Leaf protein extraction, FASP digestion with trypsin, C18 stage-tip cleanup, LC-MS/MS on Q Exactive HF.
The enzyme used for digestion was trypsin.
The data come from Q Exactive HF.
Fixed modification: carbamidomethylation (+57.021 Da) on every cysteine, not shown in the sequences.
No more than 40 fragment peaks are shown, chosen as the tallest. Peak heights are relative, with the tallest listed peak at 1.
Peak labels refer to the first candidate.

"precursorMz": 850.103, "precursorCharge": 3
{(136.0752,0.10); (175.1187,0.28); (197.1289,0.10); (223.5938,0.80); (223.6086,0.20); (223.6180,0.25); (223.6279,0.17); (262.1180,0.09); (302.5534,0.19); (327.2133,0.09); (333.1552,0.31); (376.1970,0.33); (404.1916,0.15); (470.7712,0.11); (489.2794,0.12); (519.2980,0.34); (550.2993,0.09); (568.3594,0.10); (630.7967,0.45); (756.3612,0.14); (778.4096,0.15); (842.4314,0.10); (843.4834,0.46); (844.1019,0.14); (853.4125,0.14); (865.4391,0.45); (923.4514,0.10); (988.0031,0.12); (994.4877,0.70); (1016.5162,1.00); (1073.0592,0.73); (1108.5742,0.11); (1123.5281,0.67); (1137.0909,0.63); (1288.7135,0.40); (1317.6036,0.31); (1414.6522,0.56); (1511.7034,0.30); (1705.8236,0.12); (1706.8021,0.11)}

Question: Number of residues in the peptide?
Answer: It contains 24 residues.

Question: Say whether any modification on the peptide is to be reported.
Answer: No modification to report.

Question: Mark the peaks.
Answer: y18(2+) (1016.5162), y19(2+) (1073.0592), y8 (994.4877), y9 (1123.5281), y21(2+) (1137.0909), y12 (1414.6522), b9 (843.4834), y7 (865.4391), y10(2+) (630.7967), b14 (1288.7135), b11(2+) (519.2980), a5 (376.1970), b4 (333.1552), y11 (1317.6036), y13 (1511.7034), y1 (175.1187), b5 (404.1916), y6 (778.4096), y13(2+) (756.3612), y15(2+) (853.4125), prec-18(3+) (844.1019), y15 (1705.8236), y17(2+) (988.0031), b10(2+) (470.7712), y20(2+) (1108.5742), b17(2+) (842.4314), int(GFG) (262.1180), y4 (550.2993), int(GIR) (327.2133)

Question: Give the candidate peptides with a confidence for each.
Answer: AGFGALGIRPPPPGHEESVEEFVR, probability 99%

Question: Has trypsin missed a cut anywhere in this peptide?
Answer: The peptide contains none.

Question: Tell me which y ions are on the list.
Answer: y1, y4, y6, y7, y8, y9, y10, y11, y12, y13, y15, y17, y18, y19, y20 and y21.